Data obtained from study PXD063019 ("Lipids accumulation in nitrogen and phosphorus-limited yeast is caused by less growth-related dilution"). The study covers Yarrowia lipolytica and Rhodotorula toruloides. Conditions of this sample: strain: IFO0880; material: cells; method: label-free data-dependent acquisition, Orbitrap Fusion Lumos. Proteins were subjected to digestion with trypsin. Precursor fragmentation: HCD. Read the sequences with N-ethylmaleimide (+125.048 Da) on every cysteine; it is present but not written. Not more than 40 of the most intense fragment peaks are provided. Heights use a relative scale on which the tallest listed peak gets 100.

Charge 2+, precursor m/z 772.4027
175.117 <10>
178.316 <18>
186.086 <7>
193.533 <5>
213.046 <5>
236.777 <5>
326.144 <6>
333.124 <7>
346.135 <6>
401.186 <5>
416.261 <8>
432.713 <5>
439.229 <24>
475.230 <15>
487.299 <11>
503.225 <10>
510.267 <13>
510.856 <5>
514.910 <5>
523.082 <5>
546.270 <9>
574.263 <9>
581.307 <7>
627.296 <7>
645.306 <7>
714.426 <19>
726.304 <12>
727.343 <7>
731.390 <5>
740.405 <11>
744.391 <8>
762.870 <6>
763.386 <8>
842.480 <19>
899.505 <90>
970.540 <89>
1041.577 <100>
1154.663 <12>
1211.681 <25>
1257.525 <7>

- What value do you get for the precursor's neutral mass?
  The m/z less the proton mass (1.00728), all multiplied by 2, is 1542.791 Da.

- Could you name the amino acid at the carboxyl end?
  Arginine [R].

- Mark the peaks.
  175.12 y1, 186.09 b3, 326.14 b5-64, 333.12 b4, 416.26 y3, 439.23 b6-64, 475.23 a6, 487.30 y4, 503.23 b6, 510.27 b7-64, 546.27 a7, 574.26 b7, 581.31 b8-64, 627.30 b8-18, 645.31 b8, 714.43 y7, 740.41 prec-64^2+, 763.39 prec-18^2+, 842.48 y9, 899.51 y10, 970.54 y11, 1041.58 y12, 1154.66 y13, 1211.68 y14

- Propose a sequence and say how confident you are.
  GGAM[+15.9949]GLAAGGAGAVALQR - 99%